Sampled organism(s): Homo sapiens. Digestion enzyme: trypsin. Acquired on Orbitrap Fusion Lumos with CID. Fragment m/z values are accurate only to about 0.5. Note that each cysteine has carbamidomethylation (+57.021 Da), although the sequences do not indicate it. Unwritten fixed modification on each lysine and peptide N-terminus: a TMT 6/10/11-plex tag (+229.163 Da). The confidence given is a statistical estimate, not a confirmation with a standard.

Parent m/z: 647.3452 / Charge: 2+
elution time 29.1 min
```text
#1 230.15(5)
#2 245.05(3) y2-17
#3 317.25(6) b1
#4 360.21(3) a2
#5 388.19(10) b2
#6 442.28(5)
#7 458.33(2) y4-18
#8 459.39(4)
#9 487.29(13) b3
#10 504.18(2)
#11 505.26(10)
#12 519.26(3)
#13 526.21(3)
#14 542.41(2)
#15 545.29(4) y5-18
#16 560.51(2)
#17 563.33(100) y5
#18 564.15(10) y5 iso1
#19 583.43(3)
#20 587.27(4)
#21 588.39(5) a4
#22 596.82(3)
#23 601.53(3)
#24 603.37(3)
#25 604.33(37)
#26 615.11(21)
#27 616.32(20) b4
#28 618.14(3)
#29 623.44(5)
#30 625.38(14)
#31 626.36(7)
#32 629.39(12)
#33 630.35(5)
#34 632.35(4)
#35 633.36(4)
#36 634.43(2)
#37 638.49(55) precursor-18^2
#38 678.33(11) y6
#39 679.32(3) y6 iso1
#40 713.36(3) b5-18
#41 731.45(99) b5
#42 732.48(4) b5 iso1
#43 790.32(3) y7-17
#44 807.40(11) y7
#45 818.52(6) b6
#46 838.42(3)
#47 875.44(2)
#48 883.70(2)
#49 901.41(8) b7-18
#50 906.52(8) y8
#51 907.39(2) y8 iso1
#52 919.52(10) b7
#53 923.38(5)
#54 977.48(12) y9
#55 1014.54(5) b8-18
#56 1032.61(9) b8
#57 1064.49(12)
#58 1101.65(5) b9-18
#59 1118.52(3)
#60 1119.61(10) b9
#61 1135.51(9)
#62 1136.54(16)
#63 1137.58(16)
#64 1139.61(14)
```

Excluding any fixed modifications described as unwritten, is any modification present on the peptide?
Nope.

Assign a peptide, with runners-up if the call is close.
SAVEDSTLSR
Confidence: 99%

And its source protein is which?
U7 snRNA-associated Sm-like protein LSm11 (LSM11, P83369), residues 243 to 252.